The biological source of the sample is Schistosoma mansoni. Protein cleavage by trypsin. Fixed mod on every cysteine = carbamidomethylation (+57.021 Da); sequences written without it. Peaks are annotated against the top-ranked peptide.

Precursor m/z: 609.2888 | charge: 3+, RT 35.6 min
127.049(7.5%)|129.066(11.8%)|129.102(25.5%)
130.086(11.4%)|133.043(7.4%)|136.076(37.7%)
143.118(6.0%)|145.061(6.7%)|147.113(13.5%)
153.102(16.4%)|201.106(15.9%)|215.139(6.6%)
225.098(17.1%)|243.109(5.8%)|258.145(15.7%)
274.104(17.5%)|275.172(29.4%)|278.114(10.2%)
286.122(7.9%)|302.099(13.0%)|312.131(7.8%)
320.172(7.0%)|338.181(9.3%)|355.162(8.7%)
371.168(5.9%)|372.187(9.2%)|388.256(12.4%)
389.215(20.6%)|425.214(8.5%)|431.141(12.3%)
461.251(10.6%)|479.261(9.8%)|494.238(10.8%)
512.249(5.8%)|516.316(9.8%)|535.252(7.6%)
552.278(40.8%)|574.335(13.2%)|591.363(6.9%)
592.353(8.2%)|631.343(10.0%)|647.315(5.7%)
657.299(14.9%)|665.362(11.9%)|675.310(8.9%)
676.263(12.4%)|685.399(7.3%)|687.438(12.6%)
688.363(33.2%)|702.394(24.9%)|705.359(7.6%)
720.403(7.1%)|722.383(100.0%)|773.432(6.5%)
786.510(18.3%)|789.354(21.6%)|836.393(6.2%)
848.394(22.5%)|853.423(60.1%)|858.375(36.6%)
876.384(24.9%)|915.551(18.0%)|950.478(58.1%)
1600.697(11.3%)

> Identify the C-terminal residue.
Lysine (K)

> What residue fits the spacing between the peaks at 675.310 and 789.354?
The gap equals 114.044 and corresponds to asparagine (N), which has a residue mass of 114.043.

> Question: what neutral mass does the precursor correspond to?
Result 1824.845 Da; calc: (m/z − 1.00728) × 3.

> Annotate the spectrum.
mz,ion
147.11,y1 +K
275.17,y2 +Q
389.22,y3 +N
552.28,y4 +Y
665.36,y5 +L
722.38,y6 +G
853.42,y7 +M
950.48,y8 +P
338.18,b3 +ISH
425.21,b4 +S
512.25,b5 +S
675.31,b6 +Y
789.35,b7 +N
876.38,b8 +S
129.10,y1-H2O
130.09,y1-NH3
258.15,y2-NH3
372.19,y3-NH3
535.25,y4-NH3
705.36,y6-NH3
836.39,y7-NH3
320.17,b3-H2O
494.24,b5-H2O
657.30,b6-H2O
858.38,b8-H2O
647.32,a6
848.39,a8
225.10,int. SH
243.11,int. NQ
278.11,int. YN
286.12,int. PMG
312.13,int. SHS
136.08,imm Y

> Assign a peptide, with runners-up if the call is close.
ISHSSYNSPMGLYNQK
Est. probability: 99%

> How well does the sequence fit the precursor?
Using the theoretical m/z of 609.2894, one obtains an error of -1.0 ppm.

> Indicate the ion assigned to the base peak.
Ion: y6. m/z: 722.383. Corresponds to the last 6 residues (GLYNQK), charge 1+.